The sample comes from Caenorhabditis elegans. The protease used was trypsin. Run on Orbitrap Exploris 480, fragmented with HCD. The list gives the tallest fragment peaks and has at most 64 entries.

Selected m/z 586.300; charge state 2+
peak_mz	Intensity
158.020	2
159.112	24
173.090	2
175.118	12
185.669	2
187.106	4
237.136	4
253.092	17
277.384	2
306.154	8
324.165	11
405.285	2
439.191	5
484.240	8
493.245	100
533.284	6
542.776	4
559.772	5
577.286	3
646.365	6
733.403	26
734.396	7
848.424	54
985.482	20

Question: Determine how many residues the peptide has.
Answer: Residues: 10.

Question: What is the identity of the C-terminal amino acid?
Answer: That is arginine (R).

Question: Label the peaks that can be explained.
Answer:
- y1, 175.12
- y4, 533.28
- y5, 646.37
- y6, 733.40
- y7, 848.42
- y8, 985.48
- y8^2, 493.25
- y9^2, 542.78
- b2, 187.11
- b3, 324.17
- b4, 439.19
- y8-H2O^2, 484.24
- b3-H2O, 306.15
- a2, 159.11
- p-H2O^2, 577.29
- internal-HD, 253.09

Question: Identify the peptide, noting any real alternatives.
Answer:
1. SVHDSLC(cam)VVR (99%)

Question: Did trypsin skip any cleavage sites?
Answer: No.

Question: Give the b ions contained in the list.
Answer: b2, b3 and b4.

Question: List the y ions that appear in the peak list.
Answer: y1, y4, y5, y6, y7, y8 and y9.